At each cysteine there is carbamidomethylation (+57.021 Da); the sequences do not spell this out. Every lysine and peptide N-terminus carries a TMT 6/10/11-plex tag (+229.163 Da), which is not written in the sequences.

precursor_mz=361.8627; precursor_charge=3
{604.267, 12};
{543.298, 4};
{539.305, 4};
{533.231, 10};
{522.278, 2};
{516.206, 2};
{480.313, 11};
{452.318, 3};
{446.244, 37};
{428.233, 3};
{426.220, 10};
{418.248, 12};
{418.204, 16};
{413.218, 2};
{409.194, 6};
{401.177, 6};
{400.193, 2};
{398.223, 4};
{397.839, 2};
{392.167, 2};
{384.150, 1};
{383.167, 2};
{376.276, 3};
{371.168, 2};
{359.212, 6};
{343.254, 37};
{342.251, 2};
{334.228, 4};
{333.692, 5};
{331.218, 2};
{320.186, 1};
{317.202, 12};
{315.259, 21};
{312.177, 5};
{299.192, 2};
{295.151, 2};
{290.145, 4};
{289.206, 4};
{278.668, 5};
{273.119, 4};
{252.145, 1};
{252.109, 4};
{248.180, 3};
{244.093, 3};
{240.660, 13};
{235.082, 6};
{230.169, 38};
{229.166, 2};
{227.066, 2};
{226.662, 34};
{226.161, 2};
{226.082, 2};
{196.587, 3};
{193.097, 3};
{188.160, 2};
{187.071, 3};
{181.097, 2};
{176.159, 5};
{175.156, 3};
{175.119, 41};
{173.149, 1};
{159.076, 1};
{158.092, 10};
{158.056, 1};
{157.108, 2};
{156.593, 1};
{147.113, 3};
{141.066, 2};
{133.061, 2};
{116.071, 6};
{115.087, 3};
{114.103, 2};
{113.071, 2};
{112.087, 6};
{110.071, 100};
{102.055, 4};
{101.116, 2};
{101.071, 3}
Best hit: IHADQDR
Probability: 0.99
Lower-ranked matches: none
Elemental formula: C42[13C]4H75N14[15N]O15; Error: -0.8 ppm; Intensity explained: 60%; Protein: Coatomer subunit beta (COPB1, P53618); Location: 198-204; Organism: Homo sapiens; Observed mass: 1082.566 Da; Order taken from the database: none
Peak assignments: y1 at 175.119, y2 at 290.145, y3 at 418.204, y4 at 533.231, y5 at 604.267, y6^2+ at 371.168, b1 at 343.254, b2 at 480.313, b2^2+ at 240.660, b4^2+ at 333.692, y1-H2O at 157.108, y1-NH3 at 158.092, y2-NH3 at 273.119, y3-H2O at 400.193, y3-NH3 at 401.177, y4-NH3 at 516.206, a1 at 315.259, a2 at 452.318, internal AD-CO at 159.076, internal AD at 187.071, internal DQ at 244.093, immonium Q at 101.071, immonium H at 110.071, immonium R-NH3 at 112.087, intact tag at 230.169

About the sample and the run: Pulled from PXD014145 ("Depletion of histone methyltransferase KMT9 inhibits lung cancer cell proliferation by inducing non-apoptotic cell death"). The sample originates from Homo sapiens. Recorded for this sample: strain: A549; material: cells; time: 3 days after transfection; medium: DMEM with 10% fetal calf serum; mixed conditions: siControl and siKMT9alpha knock-down, 4 replicates each. Protease used: trypsin. The mass spectrometer used was Q Exactive, with HCD as the fragmentation method.